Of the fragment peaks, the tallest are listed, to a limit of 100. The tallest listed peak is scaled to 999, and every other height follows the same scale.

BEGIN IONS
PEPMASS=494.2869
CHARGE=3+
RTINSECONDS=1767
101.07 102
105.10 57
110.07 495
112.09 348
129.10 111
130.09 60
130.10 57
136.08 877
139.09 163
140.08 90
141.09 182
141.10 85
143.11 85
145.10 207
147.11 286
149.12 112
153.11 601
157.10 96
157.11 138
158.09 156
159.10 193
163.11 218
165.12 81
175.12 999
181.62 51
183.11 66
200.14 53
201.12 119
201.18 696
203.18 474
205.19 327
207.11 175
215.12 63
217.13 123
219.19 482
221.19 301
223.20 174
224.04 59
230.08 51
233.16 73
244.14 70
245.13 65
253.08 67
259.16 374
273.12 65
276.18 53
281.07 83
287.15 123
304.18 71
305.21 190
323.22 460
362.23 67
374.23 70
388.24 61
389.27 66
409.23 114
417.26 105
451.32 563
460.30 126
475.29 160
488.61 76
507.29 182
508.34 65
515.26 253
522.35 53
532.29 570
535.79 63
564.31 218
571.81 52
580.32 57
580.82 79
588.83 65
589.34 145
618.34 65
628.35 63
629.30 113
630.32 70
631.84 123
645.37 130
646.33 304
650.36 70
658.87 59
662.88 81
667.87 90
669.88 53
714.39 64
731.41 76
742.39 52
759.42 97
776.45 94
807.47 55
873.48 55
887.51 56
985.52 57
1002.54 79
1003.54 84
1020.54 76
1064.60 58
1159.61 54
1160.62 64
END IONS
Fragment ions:
- 112.09: imm R-NH3
- 158.09: y1-NH3
- 175.12: y1
- 273.12: y2-NH3
- 276.18: a2
- 287.15: b2-NH3
- 304.18: b2
- 305.21: cleaved tag
- 389.27: a3
- 417.26: b3
- 475.29: y5^2+
- 488.61: p-NH3^3+
- 515.26: b4-NH3
- 532.29: b4
- 589.34: y7^2+
- 629.30: b5-NH3
- 645.37: b8-NH3^2+
- 646.33: b5
- 662.88: y8^2+
- 742.39: b6-NH3
- 759.42: b6
- 1064.60: y6
First choice: RFIDNLK[iTRAQ8plex]DR (firm, 99%)
Chemical formula: C58[13C]7H109N20[15N]O18 | Theoretical neutral mass: 1479.8465 Da | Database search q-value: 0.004 | Precursor neutral mass: 1479.839 Da | Residues the ladder does not order: K7-D8

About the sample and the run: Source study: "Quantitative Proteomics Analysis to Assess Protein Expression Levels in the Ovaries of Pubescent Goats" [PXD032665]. The biological material was derived from Capra hircus. Sample conditions: strain: Anhui white goat; material: ovary; itraq mix: prepubertal and pubertal ovaries. The peptides come from proteins digested with trypsin. Source instrument: Q Exactive HF.